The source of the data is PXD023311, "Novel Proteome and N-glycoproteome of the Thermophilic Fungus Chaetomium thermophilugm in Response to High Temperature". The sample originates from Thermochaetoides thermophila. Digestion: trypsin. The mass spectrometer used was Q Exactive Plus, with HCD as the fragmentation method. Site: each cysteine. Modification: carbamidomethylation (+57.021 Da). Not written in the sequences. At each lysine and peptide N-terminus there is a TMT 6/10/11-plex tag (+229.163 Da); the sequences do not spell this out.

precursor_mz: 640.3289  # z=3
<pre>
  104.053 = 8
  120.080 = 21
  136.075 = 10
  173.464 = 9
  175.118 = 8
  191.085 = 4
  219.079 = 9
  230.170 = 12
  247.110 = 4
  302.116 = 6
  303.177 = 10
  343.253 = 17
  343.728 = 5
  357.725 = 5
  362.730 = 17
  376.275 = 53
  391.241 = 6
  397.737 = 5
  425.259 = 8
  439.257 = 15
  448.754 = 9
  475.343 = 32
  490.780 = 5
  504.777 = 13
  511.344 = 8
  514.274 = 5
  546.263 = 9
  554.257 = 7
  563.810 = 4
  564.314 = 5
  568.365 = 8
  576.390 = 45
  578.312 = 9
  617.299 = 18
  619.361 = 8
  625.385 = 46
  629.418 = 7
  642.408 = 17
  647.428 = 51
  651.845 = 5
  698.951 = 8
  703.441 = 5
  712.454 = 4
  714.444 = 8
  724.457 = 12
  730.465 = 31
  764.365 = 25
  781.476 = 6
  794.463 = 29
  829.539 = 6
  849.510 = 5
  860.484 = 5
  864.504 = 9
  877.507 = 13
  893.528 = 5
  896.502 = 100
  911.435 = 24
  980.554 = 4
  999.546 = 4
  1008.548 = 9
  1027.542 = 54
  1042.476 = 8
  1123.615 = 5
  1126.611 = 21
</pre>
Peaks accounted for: 104.05 -> imm. M | 120.08 -> imm. F | 136.08 -> imm. Y | 175.12 -> y1 | 230.17 -> cleaved tag | 303.18 -> y2 | 357.73 -> b5++ | 439.26 -> b6++ | 504.78 -> b7++ | 546.26 -> y4 | 578.31 -> b8++ | 617.30 -> y5 | 651.85 -> b9++ | 714.44 -> b5 | 764.37 -> y6 | 849.51 -> a6 | 860.48 -> b6-NH3 | 877.51 -> b6 | 911.44 -> y7 | 980.55 -> a7 | 1008.55 -> b7 | 1042.48 -> y8
Proposed peptides:
* RGLSAYMFFANEQR | 0.99
Modifications: only the fixed ones | Chemical formula: C83[13C]4H132N23[15N]O23S | Precursor error: -3.8 ppm | Intensity explained: 26% | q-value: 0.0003 | Source protein: Non-histone chromosomal protein 6 (CTHT_0010300, G0S0K1) | Protein positions: 27-40 | Precursor neutral mass: 1917.965 Da